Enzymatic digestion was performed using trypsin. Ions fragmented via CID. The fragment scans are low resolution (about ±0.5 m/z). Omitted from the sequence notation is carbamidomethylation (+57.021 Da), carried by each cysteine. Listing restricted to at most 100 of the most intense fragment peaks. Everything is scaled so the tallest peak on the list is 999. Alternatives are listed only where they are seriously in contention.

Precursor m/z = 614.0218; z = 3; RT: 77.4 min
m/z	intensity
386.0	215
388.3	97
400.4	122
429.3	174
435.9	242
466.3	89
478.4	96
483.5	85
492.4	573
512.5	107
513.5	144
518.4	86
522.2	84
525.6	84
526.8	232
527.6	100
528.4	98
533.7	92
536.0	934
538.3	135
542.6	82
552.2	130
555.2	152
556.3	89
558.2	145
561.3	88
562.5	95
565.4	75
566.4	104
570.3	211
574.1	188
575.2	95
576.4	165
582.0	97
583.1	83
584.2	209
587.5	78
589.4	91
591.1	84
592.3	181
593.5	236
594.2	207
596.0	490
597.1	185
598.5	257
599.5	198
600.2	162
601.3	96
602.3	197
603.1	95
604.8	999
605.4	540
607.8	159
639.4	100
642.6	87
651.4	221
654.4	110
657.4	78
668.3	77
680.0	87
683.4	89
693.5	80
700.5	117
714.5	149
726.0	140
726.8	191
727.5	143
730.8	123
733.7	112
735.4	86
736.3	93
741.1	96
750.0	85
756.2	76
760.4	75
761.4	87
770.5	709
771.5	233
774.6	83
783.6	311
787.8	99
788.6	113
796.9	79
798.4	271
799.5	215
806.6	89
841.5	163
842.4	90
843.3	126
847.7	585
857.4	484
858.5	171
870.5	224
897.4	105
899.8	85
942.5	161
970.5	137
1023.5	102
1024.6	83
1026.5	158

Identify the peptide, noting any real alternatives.
RAISQSGVALSPWVIQK
Confidence: high, 99%

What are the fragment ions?
536.0 → b11 2+
770.5 → y6
847.7 → b16 2+
492.4 → b10 2+
857.4 → y7
783.6 → b15 2+
435.9 → b9 2+
771.5 → y6 isotope
870.5 → b9
858.5 → y7 isotope
970.5 → y8
700.5 → b7
388.3 → y3
668.3 → b13-H2O 2+

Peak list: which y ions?
y3, y6, y7 and y8.

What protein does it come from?
Bile salt-activated lipase (CEL, P19835), residues 235 to 251.